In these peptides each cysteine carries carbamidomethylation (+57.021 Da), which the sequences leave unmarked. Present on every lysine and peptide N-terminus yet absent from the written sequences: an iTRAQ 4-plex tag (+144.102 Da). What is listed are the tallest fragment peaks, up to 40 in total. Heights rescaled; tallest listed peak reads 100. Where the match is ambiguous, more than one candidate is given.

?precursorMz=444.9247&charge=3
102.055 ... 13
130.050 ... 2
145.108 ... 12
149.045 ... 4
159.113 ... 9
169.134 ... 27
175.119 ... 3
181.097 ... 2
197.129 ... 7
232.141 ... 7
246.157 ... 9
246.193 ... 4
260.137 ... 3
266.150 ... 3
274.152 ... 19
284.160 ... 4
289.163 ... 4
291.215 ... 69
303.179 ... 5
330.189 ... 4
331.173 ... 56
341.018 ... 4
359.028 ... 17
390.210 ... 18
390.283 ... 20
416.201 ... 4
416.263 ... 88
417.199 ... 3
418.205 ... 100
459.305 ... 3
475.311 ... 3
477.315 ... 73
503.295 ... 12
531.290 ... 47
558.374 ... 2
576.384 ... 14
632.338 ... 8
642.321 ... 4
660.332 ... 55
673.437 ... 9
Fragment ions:
418.21  b3
477.32  y3
291.22  y1
660.33  b5
531.29  b4
169.13  internal PV-CO
390.28  y2
390.21  a3
576.38  y4
102.06  imm. E
503.30  a4
145.11  cleaved tag
673.44  y5
632.34  a5
232.14  b1
197.13  internal PV
284.16  internal PVS
289.16  b2
642.32  b5-H2O
266.15  internal PVS-H2O
459.31  y3-H2O
558.37  y4-H2O
Shortlist: {"SGEIEPVSVK": "high, 99%"}
Modified residues: only the fixed ones; Theoretical neutral mass: 1331.7540 Da; Precursor mass error: -1.3 ppm; Share of listed intensity explained: 68%; Bond coverage: 9 of 9; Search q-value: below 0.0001; Order not fixed by the main ion series: none

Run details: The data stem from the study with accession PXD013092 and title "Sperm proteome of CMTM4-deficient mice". The sample originates from Mus musculus. Sample conditions: material: sperm; itraq mix: Cmtm4 knockout and wild type. Cleaved with trypsin. For these measurements the instrument was Q Exactive.